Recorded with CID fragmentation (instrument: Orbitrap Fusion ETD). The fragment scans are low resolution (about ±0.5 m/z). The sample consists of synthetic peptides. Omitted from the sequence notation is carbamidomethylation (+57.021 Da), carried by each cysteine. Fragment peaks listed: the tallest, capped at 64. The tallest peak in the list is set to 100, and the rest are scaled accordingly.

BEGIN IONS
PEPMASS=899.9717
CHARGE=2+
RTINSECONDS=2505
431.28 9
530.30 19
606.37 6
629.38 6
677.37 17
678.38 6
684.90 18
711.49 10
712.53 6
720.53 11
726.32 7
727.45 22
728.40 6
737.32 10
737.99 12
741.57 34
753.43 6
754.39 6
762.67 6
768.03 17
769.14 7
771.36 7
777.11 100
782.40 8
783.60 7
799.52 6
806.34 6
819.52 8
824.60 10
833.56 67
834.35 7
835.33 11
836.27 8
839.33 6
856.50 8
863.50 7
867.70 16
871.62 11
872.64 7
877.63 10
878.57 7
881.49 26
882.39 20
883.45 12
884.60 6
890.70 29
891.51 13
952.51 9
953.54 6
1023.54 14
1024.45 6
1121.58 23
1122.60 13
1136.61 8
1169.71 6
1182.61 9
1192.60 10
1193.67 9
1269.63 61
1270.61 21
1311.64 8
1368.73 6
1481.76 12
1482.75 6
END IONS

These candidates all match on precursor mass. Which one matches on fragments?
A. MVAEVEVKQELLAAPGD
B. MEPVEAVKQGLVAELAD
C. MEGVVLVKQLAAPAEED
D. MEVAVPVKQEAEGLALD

Best fit: D

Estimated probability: 0.99
Peaks accounted for:
431.28 y4+ or b4+
530.30 b5+
684.90 y13++ or b13++
711.49 y14-H2O++
720.53 y14++
726.32 b7+
741.57 b14++
777.11 b15++
799.52 y8-H2O+
833.56 b16++
1182.61 b11+
1269.63 y12+
1270.61 y12+ M+1
1311.64 b12+
1481.76 b14+
1482.75 b14+ M+1